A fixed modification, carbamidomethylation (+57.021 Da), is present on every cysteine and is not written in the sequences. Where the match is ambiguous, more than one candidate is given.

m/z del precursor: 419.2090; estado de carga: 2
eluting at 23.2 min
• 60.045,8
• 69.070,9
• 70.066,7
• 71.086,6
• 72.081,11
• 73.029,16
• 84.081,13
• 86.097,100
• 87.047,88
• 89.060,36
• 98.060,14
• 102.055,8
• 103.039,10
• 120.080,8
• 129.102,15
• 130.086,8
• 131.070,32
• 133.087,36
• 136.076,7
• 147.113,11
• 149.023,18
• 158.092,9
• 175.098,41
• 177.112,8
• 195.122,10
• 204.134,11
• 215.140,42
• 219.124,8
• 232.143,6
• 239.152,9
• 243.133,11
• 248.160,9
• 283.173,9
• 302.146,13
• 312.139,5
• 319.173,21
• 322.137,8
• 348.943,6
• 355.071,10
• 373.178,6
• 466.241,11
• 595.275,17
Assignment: IEEFSGR [fairly confident, 95%]
Molecular formula: C36H56N10O13
Calculated monoisotopic mass: 836.4028 Da
Precursor error: +0.7 ppm
Cleavages seen: 4 of 6
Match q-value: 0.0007
Order taken from the database: I1-E2, G6-R7
Fragment ions:
60.045,imm(S)
86.097,imm(L/I)
102.055,imm(E)
120.080,imm(F)
158.092,y1-NH3
215.140,a2
232.143,y2
243.133,b2
302.146,y3-NH3
319.173,y3
466.241,y4
595.275,y5

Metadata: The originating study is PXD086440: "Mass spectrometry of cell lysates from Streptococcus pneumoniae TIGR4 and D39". Species listed for the study: Streptococcus pneumoniae TIGR4 and Streptococcus pneumoniae D39. Proteolysis was carried out with trypsin. Instrument = Q Exactive HF.